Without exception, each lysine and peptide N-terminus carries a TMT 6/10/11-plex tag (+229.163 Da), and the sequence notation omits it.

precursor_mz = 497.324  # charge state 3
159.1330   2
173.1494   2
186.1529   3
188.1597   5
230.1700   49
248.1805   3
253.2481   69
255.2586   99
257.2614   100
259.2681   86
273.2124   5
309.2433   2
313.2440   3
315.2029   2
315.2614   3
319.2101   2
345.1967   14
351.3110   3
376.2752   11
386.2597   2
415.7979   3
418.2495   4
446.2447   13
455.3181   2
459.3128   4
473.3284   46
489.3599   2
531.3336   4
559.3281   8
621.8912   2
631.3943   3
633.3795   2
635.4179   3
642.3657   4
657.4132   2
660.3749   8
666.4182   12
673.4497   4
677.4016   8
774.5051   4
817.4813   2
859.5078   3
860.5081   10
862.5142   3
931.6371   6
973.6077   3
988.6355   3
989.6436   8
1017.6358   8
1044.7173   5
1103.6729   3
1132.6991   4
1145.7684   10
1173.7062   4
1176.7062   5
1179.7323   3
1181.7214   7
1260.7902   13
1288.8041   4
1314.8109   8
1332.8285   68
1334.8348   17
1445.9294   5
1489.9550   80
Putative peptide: DTITKPK
Estimated probability: 0.99
Backbone bonds with an ion: 6 of 6 | From protein: Low-temperature-induced 65 kDa protein (KIW84_012911, A0A9D5BIT4) | Taxon: Pisum sativum | Observed mass: 1488.950 Da | Residues the ladder does not order: none
Assignments:
376.2752 y1
473.3284 y2
415.7979 y3²⁺
931.6371 y4
1044.7173 y5
1145.7684 y6
345.1967 b1
446.2447 b2
559.3281 b3
660.3749 b4
1017.6358 b5
455.3181 y2-H2O
642.3657 b4-H2O
418.2495 a2
531.3336 a3
989.6436 a5
1489.9550 parent
230.1700 intact tag

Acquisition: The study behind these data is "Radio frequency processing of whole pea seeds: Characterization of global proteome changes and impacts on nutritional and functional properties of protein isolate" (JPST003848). In terms of species, the sample is from Lathyrus oleraceus subsp. oleraceus. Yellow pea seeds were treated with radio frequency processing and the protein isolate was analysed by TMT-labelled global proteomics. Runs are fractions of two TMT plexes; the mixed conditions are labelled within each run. Sample conditions: material: seed protein isolate. Proteolysis: trypsin. Instrument of acquisition: Q Exactive.